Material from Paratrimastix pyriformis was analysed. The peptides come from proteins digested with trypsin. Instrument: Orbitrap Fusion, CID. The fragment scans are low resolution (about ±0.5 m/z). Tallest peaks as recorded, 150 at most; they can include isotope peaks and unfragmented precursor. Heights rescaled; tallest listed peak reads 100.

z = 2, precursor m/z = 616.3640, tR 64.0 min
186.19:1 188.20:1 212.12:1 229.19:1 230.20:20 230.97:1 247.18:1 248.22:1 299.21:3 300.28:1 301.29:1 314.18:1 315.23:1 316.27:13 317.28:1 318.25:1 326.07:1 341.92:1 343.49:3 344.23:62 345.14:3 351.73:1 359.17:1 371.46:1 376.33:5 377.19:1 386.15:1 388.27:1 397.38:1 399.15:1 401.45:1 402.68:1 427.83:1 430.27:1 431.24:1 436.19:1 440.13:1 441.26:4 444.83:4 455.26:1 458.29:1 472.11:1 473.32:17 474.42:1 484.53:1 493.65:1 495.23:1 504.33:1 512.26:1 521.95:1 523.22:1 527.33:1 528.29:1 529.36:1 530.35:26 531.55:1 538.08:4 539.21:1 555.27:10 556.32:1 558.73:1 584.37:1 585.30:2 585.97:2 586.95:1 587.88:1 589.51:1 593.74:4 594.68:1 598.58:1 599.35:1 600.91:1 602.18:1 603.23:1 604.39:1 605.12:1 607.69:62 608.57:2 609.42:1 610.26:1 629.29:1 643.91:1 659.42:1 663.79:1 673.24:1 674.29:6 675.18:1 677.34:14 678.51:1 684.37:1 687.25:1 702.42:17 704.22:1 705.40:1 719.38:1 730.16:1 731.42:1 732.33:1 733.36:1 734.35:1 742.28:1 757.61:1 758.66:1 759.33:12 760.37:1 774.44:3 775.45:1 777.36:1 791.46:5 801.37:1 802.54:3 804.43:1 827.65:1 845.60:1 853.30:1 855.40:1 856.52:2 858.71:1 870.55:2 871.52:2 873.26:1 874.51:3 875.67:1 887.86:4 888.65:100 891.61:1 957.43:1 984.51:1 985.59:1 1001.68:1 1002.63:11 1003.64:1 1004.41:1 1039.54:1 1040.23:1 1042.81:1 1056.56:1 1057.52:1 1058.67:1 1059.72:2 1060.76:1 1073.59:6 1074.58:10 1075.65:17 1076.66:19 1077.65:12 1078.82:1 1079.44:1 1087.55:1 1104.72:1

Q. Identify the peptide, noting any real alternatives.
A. (tmt)-NPNFGPK(tmt)
Estimated probability: 99%

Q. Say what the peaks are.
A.
316.27 a1
344.23 b1
376.33 y1
377.19 y1 isotope
441.26 b2
444.83 y6^2
473.32 y2
474.42 y2 isotope
530.35 y3
555.27 b3
556.32 b3 isotope
607.69 precursor-H2O^2
674.29 a4
677.34 y4
678.51 y4 isotope
702.42 b4
759.33 b5
760.37 b5 isotope
774.44 y5-NH3
775.45 y5-NH3 isotope
791.46 y5
856.52 b6
888.65 y6

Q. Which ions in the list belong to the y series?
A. y1, y2, y3, y4, y5 and y6.

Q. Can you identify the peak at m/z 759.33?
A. m/z 759.33 is due to b5, that is, the first 5 residues (NPNFG), charge 1+.

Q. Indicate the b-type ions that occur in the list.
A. b1, b2, b3, b4, b5 and b6.

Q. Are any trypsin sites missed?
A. Missed sites: 0.